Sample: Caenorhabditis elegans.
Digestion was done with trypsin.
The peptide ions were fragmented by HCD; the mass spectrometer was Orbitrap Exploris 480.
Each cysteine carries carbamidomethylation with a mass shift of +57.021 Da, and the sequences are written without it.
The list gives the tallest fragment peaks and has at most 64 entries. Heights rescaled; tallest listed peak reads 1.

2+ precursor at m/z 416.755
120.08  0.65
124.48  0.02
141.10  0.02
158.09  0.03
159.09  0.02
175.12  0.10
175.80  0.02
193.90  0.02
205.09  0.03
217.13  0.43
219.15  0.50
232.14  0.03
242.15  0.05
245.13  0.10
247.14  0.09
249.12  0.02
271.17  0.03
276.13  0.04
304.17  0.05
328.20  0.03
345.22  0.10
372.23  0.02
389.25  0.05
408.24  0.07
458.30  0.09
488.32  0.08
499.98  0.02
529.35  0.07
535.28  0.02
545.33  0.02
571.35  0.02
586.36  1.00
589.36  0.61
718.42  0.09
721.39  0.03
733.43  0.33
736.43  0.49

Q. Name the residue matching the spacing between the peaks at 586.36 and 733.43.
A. Gap 147.07: phenylalanine (F), residue mass 147.07.

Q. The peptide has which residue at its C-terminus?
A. R, that is, arginine.

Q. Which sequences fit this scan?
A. VFGAILGR
ID confidence: 99%

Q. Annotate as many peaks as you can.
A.
y6 586.36
immonium F 120.08
a2 219.15
y7 733.43
y1 175.12
y3 345.22
b2 247.14
y4 458.30
y5 529.35
precursor-NH3++ 408.24
GAI internal 242.15
b3 304.17
FGA internal 276.13
y2 232.14
FG internal 205.09
y3-NH3 328.20
y1-NH3 158.09

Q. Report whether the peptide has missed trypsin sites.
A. No, none.

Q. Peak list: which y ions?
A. y1, y2, y3, y4, y5, y6 and y7.